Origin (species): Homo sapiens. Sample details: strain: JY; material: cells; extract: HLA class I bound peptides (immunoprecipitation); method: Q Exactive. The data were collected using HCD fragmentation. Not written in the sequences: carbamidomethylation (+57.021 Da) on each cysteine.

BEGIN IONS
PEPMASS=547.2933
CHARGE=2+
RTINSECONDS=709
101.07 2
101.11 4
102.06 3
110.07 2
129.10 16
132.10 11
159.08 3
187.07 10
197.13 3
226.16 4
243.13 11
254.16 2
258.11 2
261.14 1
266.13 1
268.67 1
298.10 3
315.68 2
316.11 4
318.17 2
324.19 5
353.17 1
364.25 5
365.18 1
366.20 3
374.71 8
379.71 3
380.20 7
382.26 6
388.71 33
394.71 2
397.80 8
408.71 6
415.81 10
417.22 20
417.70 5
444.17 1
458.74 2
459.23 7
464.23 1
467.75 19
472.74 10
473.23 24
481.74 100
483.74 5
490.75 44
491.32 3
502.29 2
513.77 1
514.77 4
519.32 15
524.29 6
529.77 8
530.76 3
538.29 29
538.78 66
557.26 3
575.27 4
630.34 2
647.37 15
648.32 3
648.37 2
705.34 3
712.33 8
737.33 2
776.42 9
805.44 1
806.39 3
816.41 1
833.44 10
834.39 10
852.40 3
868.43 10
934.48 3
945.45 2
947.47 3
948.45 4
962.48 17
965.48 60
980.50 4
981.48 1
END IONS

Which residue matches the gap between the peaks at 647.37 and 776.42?
Between the peaks lies a gap of 129.05, matching glutamate (E), for which the residue mass is 129.04.

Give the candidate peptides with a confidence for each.
KPRHQEGEI
Conf.: 0.99

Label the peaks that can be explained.
mz,ion
481.74,b8++
538.78,precursor-NH3++
965.48,y8+
388.71,b6++
538.29,precursor-H2O++
473.23,b8-NH3++
417.22,b7++
962.48,b8+
519.32,b4+
647.37,b5+
132.10,y1+
243.13,y2-H2O+
187.07,internal-EG
868.43,y7+
833.44,b7+
472.74,b8-H2O++
776.42,b6+
712.33,y6+
380.20,b6-NH3++
408.71,b7-NH3++
382.26,b3+
324.19,b5++
364.25,b3-H2O+
575.27,y5+
948.45,y8-NH3+
316.11,internal-EGE
101.11,a1+
226.16,b2+
298.10,internal-EGE-H2O
102.06,Imm-E
705.34,internal-PRHQEG
947.47,y8-H2O+
557.26,y5-H2O+
648.32,internal-PRHQE
491.32,a4+
934.48,a8+
379.71,b6-H2O++
159.08,internal-EG-CO
502.29,b4-NH3+
254.16,internal-PR
945.45,b8-NH3+
315.68,b5-NH3++
258.11,internal-QE
101.07,Imm-Q
630.34,b5-NH3+
110.07,Imm-H
318.17,y3+
261.14,y2+
444.17,internal-QEGE
816.41,b7-NH3+
805.44,a7+
266.13,internal-HQ